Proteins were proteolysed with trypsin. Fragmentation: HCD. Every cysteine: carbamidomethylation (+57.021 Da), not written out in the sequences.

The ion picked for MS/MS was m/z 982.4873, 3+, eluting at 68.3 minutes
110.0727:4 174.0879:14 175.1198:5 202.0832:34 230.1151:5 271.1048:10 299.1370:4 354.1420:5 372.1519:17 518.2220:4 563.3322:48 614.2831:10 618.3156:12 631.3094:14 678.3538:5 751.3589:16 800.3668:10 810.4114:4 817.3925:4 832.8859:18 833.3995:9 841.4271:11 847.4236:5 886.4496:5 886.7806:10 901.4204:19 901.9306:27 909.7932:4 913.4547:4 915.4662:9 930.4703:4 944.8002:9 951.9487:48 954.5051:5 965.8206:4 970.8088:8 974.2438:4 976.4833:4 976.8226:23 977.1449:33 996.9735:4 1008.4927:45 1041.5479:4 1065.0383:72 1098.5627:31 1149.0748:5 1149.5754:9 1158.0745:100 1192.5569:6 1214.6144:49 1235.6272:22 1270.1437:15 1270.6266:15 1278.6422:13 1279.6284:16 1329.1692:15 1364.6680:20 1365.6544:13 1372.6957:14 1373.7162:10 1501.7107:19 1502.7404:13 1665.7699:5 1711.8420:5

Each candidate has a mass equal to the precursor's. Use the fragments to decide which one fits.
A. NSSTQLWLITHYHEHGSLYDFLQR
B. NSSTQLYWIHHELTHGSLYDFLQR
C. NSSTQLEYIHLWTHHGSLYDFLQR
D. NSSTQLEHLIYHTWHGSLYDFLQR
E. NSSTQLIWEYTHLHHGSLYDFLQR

A. Matched ions (b and y): 27 for A, 17 for B, 17 for C, 17 for D and 19 for E.

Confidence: 99%
Marked peaks:
175.1198	y1
563.3322	y4
678.3538	y5
841.4271	y6
954.5051	y7
1041.5479	y8
1098.5627	y9
1235.6272	y10
618.3156	y10 2+
1364.6680	y11
1501.7107	y12
751.3589	y12 2+
832.8859	y13 2+
901.4204	y14 2+
951.9487	y15 2+
1008.4927	y16 2+
1065.0383	y17 2+
1158.0745	y18 2+
1214.6144	y19 2+
1278.6422	y20 2+
1329.1692	y21 2+
886.4496	y21 3+
1372.6957	y22 2+
915.4662	y22 3+
202.0832	b2
518.2220	b5
631.3094	b6
817.3925	b7
930.4703	b8
1149.0748	y18-H2O 2+
1149.5754	y18-NH3 2+
1270.1437	y20-NH3 2+
271.1048	b3-H2O
372.1519	b4-H2O
614.2831	b6-NH3
800.3668	b7-NH3
913.4547	b8-NH3
174.0879	a2
976.4833	precursor-H2O 3+
976.8226	precursor-NH3 3+
230.1151	int TQ
110.0727	H immonium
886.7806	y21 3+ isotope